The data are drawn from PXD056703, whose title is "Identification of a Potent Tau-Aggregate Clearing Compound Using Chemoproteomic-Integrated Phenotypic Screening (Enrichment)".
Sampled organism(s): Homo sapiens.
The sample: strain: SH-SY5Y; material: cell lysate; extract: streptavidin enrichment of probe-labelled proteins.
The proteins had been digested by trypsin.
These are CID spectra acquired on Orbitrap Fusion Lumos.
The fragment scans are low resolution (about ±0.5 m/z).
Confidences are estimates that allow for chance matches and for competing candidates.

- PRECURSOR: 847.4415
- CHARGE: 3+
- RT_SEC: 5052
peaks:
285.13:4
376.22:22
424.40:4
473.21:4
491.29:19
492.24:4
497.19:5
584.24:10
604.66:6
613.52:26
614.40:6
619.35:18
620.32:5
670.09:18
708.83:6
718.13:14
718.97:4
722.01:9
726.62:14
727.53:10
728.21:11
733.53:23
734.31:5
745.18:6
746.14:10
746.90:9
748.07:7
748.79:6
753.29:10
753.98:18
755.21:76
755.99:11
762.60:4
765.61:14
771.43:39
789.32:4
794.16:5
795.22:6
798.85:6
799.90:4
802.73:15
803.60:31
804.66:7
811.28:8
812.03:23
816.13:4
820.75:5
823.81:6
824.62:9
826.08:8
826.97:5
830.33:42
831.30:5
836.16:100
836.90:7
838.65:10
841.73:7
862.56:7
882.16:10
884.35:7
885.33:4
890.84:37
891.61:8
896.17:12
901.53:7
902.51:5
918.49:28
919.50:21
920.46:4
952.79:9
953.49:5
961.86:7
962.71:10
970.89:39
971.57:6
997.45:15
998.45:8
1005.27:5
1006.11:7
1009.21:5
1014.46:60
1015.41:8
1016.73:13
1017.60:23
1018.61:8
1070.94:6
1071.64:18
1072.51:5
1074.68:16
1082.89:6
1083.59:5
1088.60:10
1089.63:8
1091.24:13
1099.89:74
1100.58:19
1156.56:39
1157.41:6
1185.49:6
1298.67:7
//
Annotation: y1 +K(tmt) = 376.22 | y2 +D = 491.29 | y3 +Q = 619.35 | y6 +ANN = 918.49 | y7 +V = 1017.60 | y8 +A = 1088.60 | y9++ +H = 613.52 | y10++ +I = 670.09 | y11++ +L = 726.62 | y12++ +G = 755.21 | y15++ +GTI = 890.84 | y16++ +C(cam) = 970.89 | y19++ +GNS = 1099.89 | y20++ +I = 1156.56 | y20+++ = 771.43 | b6-NH3 = 584.24 | b13-NH3 = 1298.67 | b17-H2O++ = 838.65 | b20-H2O++ = 1016.73 | y4 or y19+++ = 733.53 | y17++ or b10-H2O = 1014.46 | y2 isotope = 492.24 | y3 isotope = 620.32 | y6 isotope = 919.50 | y7 isotope = 1018.61
Likeliest peptide: QTIGNSC(cam)GTIGLIHAVANNQDK(tmt) - 99%
Monoisotopic mass: 2539.3016 Da
Error: +0.4 ppm
Share of listed intensity explained: 46%
Cleavages seen: 14 of 21
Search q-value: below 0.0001
Species: Homo sapiens